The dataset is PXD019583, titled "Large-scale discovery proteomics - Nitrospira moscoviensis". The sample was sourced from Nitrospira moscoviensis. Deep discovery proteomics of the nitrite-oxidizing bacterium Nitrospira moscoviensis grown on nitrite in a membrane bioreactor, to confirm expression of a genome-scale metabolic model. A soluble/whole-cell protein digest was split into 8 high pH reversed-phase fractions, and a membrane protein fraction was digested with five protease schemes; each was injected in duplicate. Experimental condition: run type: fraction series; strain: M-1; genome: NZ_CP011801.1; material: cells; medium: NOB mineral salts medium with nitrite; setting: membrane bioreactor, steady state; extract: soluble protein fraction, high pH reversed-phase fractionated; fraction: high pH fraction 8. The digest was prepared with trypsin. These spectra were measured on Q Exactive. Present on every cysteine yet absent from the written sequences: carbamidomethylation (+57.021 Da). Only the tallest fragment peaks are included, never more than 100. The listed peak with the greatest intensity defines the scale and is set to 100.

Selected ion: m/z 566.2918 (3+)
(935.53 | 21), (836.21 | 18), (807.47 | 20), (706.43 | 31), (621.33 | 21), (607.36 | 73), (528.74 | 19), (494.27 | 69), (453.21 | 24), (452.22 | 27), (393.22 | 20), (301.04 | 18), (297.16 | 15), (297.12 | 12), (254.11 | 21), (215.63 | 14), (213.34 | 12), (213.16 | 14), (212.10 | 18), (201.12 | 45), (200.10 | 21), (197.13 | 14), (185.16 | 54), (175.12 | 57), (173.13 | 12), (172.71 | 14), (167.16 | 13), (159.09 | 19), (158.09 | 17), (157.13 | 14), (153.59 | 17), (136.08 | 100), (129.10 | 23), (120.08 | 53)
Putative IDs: {"QAAAQYEQTVLTAFR": "99%"}
Modifications: none | Bonds covered: 8 of 14 | Protein match: RND efflux system, outer membrane factor lipoprotein (ttgC, A0A0K2G6B8) | Location: 368-382 | Precursor neutral mass: 1695.854 Da
Peak identities: [(136.08, "immonium Y"), (607.36, "y5"), (494.27, "y4"), (175.12, "y1"), (185.16, "VL-28 internal"), (120.08, "immonium F"), (201.12, "TV internal"), (706.43, "y6"), (452.22, "b5-18"), (453.21, "b5-17"), (200.10, "b2"), (935.53, "y8"), (254.11, "b3-17"), (393.22, "y3"), (807.47, "y7"), (158.09, "y1-17"), (213.16, "VL internal"), (173.13, "TV-28 internal")]